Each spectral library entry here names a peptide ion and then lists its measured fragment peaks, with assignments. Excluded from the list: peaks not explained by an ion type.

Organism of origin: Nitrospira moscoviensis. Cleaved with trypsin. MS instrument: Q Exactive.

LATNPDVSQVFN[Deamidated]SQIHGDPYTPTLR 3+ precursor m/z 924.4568
peak 198.09 I=6 <internal TN-H2O>
peak 213.09 I=20 <internal PD>
peak 216.10 I=24 <internal TN>
peak 268.16 I=7 <b3-H2O>
peak 286.18 I=7 <b3>
peak 312.15 I=16 <internal PDV>
peak 315.16 I=9 <internal VSQ>
peak 382.21 I=6 <b4-H2O>
peak 399.19 I=5 <internal PDVS>
peak 426.20 I=4 <internal NPDV>
peak 486.30 I=19 <y4>
peak 578.79 I=11 <y10++>
peak 587.35 I=7 <y5>
peak 595.27 I=5 <b6-NH3>
peak 626.31 I=8 <internal PDVSQV>
peak 690.35 I=4 <y12-H2O++>
peak 694.34 I=4 <b7-NH3>
peak 742.88 I=13 <y13++>
peak 800.39 I=12 <y14++>
peak 847.46 I=100 <y7>
peak 873.92 I=13 <y15++>
peak 962.49 I=6 <y8>
peak 1019.51 I=23 <y9>
peak 1031.00 I=9 <y18++>
peak 1138.56 I=4 <y10-H2O>
peak 1156.57 I=24 <y10>
peak 1186.57 I=4 <y21++>
peak 1484.75 I=10 <y13>
peak 1599.77 I=12 <y14>
Chance of being right: 98%